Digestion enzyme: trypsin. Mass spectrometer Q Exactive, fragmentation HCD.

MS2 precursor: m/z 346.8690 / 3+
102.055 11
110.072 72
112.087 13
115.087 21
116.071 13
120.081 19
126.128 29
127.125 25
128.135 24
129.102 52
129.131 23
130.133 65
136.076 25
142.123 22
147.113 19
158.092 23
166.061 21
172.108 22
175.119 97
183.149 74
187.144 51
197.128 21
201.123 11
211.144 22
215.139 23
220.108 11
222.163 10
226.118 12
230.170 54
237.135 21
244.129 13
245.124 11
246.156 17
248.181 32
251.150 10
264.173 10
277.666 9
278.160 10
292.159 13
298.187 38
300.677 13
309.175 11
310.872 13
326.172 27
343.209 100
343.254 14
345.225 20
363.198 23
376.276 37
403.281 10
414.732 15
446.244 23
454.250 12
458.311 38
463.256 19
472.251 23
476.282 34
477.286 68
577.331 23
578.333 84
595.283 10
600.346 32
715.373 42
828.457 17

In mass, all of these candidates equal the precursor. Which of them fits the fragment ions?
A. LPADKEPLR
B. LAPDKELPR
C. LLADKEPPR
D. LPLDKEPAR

Answer: D
The counts of b and y ions that match are 5 for A, 2 for B, 2 for C and 12 for D.

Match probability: 99%
What each peak is: 175.12 [y1]; 246.16 [y2]; 343.21 [y3]; 172.11 [y3++]; 472.25 [y4]; 600.35 [y5]; 300.68 [y5++]; 715.37 [y6]; 828.46 [y7]; 414.73 [y7++]; 463.26 [y8++]; 309.18 [y8+++]; 211.14 [b2]; 158.09 [y1-NH3]; 183.15 [a2]; 326.17 [int PLD]; 102.06 [immonium E]; 112.09 [immonium R-NH3]